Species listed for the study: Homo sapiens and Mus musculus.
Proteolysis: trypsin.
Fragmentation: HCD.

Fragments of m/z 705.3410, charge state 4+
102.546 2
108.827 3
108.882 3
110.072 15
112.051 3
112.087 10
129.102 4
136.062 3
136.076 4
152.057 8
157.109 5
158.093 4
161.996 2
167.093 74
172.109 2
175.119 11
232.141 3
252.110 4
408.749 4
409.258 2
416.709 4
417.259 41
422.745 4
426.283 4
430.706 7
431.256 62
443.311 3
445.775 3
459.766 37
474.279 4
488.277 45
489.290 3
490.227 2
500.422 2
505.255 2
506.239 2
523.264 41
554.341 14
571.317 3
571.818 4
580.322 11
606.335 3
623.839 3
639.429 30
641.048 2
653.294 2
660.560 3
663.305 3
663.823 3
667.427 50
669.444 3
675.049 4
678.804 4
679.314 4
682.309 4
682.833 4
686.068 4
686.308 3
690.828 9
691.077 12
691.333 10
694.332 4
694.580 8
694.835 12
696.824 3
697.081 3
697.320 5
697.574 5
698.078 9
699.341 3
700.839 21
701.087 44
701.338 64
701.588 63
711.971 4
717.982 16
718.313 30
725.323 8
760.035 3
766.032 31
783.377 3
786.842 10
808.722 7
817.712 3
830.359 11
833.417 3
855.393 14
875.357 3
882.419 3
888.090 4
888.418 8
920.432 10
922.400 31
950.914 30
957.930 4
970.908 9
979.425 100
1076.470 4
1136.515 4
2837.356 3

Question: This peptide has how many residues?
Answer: 26 residues.

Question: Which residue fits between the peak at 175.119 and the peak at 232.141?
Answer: Taking the difference yields 57.022, in agreement with glycine (G), residue mass 57.021.

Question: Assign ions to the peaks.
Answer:
ion	m/z
immonium H	110.07
immonium R-NH3	112.09
immonium Y	136.08
y1-H2O	157.11
y1-NH3	158.09
y1	175.12
y2	232.14
int. H[Carbamidomethyl]G	252.11
b4-NH3	409.26
b7-NH3++	422.75
b4	426.28
b7++	431.26
b8++	459.77
b9++	488.28
y4-H2O	505.26
y4-NH3	506.24
y4	523.26
b5	554.34
b11-H2O++	571.32
b11++	580.32
b12++	623.84
a6	639.43
y19+++	653.29
y12++	663.31
b6	667.43
p-H2O++++	700.84
p-NH3++++	701.09
p-NH3++++ iso1	701.34
p-NH3++++ iso2	701.59
y20+++	717.98
y20+++ iso1	718.31
y6	725.32
b22+++	766.03
y14++	786.84
b23+++	808.72
y15++	830.36
b16++	833.42
y25+++	888.09
y25+++ iso1	888.42
y17++	922.40
y18++	950.91
y19-NH3++	970.91
y19++	979.43
y20++	1076.47
y10-NH3	1136.52

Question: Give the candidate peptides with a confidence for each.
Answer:
#1 RVLGQLH[Carbamidomethyl]GGPSSC[Carbamidomethyl]SATGTNRSDQYGR	90%